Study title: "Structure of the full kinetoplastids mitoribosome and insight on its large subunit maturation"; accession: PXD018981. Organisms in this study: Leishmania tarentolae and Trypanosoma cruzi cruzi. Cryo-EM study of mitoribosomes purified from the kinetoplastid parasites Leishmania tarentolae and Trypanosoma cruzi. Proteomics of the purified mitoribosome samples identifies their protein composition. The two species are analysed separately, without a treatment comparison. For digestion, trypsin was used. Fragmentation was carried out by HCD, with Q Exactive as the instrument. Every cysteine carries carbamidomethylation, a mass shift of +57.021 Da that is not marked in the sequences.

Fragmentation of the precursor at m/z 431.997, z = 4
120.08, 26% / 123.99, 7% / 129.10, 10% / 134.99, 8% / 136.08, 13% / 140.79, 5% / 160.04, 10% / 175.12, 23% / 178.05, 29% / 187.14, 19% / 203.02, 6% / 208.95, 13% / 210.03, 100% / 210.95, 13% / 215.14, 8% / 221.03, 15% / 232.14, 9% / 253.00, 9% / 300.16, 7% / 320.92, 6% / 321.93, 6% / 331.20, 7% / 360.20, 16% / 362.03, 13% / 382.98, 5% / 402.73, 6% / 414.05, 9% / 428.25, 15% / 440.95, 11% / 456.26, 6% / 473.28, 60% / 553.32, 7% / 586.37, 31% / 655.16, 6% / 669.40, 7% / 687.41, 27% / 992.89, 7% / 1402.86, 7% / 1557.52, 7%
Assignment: RRGSIFSPHTILQGR (very strong)
Theoretical neutral mass: 1723.9594 Da
Share of listed intensity explained: 37%
Bond coverage: 7 of 14
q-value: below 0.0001
Order taken from the database: R1-S7, P8-H9
Peaks accounted for:
F immonium	120.08
y1	175.12
y2	232.14
y3	360.20
b7²⁺	402.73
y4-NH3	456.26
y4	473.28
b5-NH3	553.32
y5	586.37
y6-H2O	669.40
y6	687.41